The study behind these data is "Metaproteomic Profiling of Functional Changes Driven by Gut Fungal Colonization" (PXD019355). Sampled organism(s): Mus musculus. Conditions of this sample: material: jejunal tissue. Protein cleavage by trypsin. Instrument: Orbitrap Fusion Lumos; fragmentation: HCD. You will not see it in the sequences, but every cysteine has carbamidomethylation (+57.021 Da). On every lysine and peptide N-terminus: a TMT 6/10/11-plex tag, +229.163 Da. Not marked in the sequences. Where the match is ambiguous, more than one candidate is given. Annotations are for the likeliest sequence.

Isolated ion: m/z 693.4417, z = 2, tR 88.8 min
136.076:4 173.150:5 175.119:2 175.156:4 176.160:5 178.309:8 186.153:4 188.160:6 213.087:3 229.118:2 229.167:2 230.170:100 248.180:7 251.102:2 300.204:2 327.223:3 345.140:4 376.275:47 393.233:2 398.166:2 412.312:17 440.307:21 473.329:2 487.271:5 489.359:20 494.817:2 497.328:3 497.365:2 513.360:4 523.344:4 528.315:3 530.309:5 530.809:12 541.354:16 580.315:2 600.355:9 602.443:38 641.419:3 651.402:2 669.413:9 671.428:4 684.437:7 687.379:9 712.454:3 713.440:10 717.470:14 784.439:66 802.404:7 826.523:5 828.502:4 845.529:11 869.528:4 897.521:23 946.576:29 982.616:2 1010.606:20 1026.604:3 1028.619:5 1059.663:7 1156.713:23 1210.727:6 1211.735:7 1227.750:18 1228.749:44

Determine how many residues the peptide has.
8 residues in total.

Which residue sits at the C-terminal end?
Lysine, symbol K.

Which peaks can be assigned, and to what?
376.28 (y1 +K), 489.36 (y2 +L), 602.44 (y3 +L), 717.47 (y4 +D), 845.53 (y5 +Q), 946.58 (y6 +T), 1059.66 (y7 +L), 327.22 (b1 +P), 440.31 (b2 +L), 541.35 (b3 +T), 669.41 (b4 +Q), 784.44 (b5 +D), 897.52 (b6 +L), 1010.61 (b7 +L), 828.50 (y5-NH3), 523.34 (b3-H2O), 651.40 (b4-H2O), 412.31 (a2), 513.36 (a3), 641.42 (a4), 869.53 (a6), 982.62 (a7), 684.44 (precursor-H2O^2), 229.12 (internal DL), 345.14 (internal TQD), 230.17 (tag ion)

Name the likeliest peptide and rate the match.
PLTQDLLK 0.99

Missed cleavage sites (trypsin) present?
No, none.

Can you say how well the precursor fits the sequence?
Theoretical m/z 693.4420; mass error -0.5 ppm.

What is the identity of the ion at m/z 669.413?
Peak at m/z 669.413, assigned b4: the first 4 residues (PLTQ), charge 1+.

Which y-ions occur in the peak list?
y1, y2, y3, y4, y5, y6 and y7.